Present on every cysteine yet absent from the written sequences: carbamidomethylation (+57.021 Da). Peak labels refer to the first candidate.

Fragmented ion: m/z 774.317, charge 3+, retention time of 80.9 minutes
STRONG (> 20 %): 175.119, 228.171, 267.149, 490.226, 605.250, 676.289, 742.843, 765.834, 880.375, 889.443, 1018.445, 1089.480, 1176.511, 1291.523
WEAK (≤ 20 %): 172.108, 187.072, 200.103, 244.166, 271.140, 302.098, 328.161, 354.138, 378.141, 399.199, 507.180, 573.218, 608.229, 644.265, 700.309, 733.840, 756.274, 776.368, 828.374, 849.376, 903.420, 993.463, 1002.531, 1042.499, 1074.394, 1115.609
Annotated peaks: 175.119 = y1, 490.226 = y4, 605.250 = y5, 676.289 = y6, 903.420 = y8, 1018.445 = y9, 1089.480 = y10, 1176.511 = y11, 644.265 = b6, 1074.394 = b10, 354.138 = b3-NH3, 756.274 = b7-NH3, 302.098 = int GED
Ranked matches:
1. QNQSDAEGEDASADQVADDEAR 99%
Mods: none
Molecular formula: C88H137N29O45
Calculated monoisotopic mass: 2319.9323 Da
Explained intensity: 39%
Cleavages seen: 10 of 21
Neutral mass: 2319.929 Da

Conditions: Proteolytic enzyme: trypsin. Which instrument and fragmentation? Q Exactive and HCD.